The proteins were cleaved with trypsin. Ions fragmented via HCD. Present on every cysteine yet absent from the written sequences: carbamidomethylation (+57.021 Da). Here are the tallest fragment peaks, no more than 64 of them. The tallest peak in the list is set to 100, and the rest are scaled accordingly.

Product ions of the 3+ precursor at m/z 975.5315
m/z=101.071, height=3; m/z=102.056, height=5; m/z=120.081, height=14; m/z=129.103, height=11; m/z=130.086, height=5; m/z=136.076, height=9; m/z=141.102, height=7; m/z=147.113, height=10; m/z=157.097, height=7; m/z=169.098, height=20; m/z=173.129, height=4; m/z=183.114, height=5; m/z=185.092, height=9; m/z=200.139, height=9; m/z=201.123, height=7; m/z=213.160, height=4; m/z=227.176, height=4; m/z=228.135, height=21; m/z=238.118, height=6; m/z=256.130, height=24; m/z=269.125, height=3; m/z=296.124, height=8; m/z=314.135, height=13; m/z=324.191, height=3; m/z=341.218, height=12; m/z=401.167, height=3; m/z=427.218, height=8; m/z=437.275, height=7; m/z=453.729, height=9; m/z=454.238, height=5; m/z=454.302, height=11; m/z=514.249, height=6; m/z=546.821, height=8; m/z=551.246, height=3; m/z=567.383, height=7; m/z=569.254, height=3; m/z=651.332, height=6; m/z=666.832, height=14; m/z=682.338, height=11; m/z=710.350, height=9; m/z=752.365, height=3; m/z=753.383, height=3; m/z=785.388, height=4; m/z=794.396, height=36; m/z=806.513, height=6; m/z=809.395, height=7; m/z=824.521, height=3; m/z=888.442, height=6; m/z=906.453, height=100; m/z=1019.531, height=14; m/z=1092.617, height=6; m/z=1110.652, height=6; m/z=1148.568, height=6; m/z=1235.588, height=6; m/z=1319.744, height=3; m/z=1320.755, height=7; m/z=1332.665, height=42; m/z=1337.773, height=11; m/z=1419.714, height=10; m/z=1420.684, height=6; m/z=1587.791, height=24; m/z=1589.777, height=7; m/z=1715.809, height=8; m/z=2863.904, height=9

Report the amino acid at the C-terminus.
Lysine [K].

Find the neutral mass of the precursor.
2923.573 Da, obtained as 3 × (m/z − 1.00728).

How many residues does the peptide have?
Residues: 31.

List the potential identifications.
QVLLLGSLGQTVGAPASPSELPGTGTASSTK, probability 99%

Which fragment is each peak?
101.071 → a1+
102.056 → imm E
129.103 → y1-H2O+
130.086 → y1-NH3+
141.102 → int AP-CO
147.113 → y1+
157.097 → int VG
169.098 → int AP
173.129 → int SL-CO
183.114 → int SL-H2O
185.092 → int SP
200.139 → a2+
201.123 → int SL
213.160 → int VL
227.176 → int LL
228.135 → b2+
238.118 → int PAS-H2O
256.130 → int PAS
296.124 → int PSE-H2O
314.135 → int PSE
324.191 → b3-NH3+
341.218 → b3+
401.167 → int SPSE
427.218 → int PSEL
437.275 → b4-NH3+
453.729 → y10++
454.302 → b4+
567.383 → b5+
569.254 → int PASPSE
651.332 → y7+
666.832 → y14++
710.350 → y15++
752.365 → y8+
785.388 → y17-H2O++
794.396 → y17++
806.513 → b8-H2O+
809.395 → y9+
824.521 → b8+
888.442 → y10-H2O+
906.453 → y10+
1019.531 → y11+
1110.652 → b11+
1148.568 → y12+
1235.588 → y13+
1319.744 → b14-H2O+
1320.755 → b14-NH3+
1332.665 → y14+
1337.773 → b14+
1419.714 → y15+
1587.791 → y17+